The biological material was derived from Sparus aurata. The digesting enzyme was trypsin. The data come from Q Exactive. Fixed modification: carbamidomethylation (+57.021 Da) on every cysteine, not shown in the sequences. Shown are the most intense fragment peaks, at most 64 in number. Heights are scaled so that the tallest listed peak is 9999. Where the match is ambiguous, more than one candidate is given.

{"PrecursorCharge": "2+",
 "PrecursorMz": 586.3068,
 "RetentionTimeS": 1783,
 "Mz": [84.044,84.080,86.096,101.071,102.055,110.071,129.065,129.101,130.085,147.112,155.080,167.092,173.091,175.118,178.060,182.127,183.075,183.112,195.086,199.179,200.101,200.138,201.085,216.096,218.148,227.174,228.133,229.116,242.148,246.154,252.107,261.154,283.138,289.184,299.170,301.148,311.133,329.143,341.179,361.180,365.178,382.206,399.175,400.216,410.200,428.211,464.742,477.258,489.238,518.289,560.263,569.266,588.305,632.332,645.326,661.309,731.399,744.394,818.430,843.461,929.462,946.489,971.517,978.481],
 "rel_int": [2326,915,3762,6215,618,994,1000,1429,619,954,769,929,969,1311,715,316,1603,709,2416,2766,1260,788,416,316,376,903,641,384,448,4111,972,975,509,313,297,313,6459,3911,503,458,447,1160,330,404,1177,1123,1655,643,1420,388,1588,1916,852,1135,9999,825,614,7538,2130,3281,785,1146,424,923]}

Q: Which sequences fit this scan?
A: EAQVVGVQDAR
Est. probability: 99%

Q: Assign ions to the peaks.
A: 84.044 E-H2O immonium | 101.071 Q immonium | 102.055 a1 | 173.091 a2 | 175.118 y1 | 183.075 b2-H2O | 200.101 int AQ | 200.138 int QV-CO | 201.085 b2 | 228.133 int QV | 246.154 y2 | 299.170 int AQV | 301.148 a3 | 311.133 b3-H2O | 329.143 b3 | 361.180 y3 | 400.216 a4 | 410.200 b4-H2O | 428.211 b4 | 477.258 y9-H2O++ | 489.238 y4 | 588.305 y5 | 645.326 y6 | 744.394 y7 | 843.461 y8 | 971.517 y9
Probably mixed in: LLQSVNTQAAK [z=2] - 147.112 y1 | 218.148 y2 | 227.174 b2 | 289.184 y3 | 518.289 y5 | 632.332 y6 | 731.399 y7 | 818.430 y8 | 946.489 y9